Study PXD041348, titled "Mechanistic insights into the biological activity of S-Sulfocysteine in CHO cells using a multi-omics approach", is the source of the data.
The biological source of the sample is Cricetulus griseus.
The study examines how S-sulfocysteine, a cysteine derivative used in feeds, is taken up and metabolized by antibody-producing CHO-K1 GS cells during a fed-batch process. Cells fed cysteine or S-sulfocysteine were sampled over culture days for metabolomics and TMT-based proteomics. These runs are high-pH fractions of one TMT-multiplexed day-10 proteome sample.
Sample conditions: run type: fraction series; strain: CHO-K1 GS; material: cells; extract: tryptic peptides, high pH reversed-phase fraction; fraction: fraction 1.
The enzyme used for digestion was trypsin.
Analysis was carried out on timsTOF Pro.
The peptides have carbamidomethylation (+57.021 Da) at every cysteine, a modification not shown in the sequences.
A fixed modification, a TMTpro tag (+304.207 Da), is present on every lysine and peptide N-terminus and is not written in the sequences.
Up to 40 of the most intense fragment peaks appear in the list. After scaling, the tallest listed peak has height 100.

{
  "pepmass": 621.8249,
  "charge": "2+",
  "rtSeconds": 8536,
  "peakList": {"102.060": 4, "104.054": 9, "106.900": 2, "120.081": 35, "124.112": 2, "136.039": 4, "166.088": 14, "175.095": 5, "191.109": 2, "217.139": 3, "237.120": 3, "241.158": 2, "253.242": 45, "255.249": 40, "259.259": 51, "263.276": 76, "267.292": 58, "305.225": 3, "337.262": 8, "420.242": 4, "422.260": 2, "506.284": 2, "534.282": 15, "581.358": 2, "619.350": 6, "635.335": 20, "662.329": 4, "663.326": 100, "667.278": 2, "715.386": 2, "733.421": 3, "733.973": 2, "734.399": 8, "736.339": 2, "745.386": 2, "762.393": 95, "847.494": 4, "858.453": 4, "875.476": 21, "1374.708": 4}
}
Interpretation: DNEVLMAF
Probability correct: 0.90
Could also be: none
Modified residues: only the fixed ones; Chemical formula: C49[13C]7H88N10[15N]2O17S; Monoisotopic mass: 1241.6287 Da; Precursor error: +5.3 ppm; Intensity explained: 49%; Bond coverage: 7 of 7; Neutral mass: 1241.635 Da; Cleavage: one end was not made by the enzyme
Matched peaks:
| m/z | ion |
|---|---|
| 104.054 | imm(M) |
| 120.081 | imm(F) |
| 166.088 | y1 |
| 237.120 | y2 |
| 420.242 | b1 |
| 506.284 | a2 |
| 534.282 | b2 |
| 635.335 | a3 |
| 663.326 | b3 |
| 734.399 | a4 |
| 762.393 | b4 |
| 858.453 | b5-NH3 |
| 875.476 | b5 |